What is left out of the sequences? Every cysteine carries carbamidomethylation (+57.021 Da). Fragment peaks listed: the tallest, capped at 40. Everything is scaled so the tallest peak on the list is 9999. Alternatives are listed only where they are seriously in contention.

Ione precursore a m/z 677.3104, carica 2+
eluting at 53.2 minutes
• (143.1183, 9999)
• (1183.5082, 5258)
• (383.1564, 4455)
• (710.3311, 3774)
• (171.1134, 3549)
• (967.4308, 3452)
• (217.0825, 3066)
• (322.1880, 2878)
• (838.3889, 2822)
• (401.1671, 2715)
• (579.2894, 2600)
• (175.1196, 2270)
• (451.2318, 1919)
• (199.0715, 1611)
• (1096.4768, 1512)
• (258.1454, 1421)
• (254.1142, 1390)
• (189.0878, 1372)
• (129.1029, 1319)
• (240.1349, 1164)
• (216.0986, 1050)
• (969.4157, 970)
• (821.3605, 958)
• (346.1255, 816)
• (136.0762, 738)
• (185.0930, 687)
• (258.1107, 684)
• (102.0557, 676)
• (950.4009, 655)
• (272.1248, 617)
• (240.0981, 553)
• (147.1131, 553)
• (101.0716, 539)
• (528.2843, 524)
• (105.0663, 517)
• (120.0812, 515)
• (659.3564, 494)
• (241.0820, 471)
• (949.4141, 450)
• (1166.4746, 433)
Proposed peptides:
#1 GISQ(+0.98)EQMQEFR	firm
PTMs: deamidation on Q4; Chemical formula: C56H88N16O21S; Explained intensity: 77%; Bonds covered: 9 of 10; Measured neutral mass: 1352.606 Da; Order not shown by the fragments: G1-I2
Labelled peaks:
101.0716  imm(Q)
102.0557  imm(E)
120.0812  imm(F)
143.1183  a2
171.1134  b2
175.1196  y1
189.0878  internal SQ(+0.98)-CO
199.0715  internal SQ(+0.98)-H2O
217.0825  internal SQ(+0.98)
240.0981  internal EQ-H2O
240.1349  b3-H2O
258.1107  internal EQ
258.1454  b3
322.1880  y2
346.1255  internal SQ(+0.98)E
451.2318  y3
579.2894  y4
710.3311  y5
821.3605  y6-NH3
838.3889  y6
949.4141  y7-H2O
950.4009  y7-NH3
967.4308  y7
1096.4768  y8
1166.4746  y9-NH3
1183.5082  y9

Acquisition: Organisms in this study: Homo sapiens and Mus musculus. The digest was prepared with trypsin. Instrument used: Q Exactive. Fragmentation used: HCD.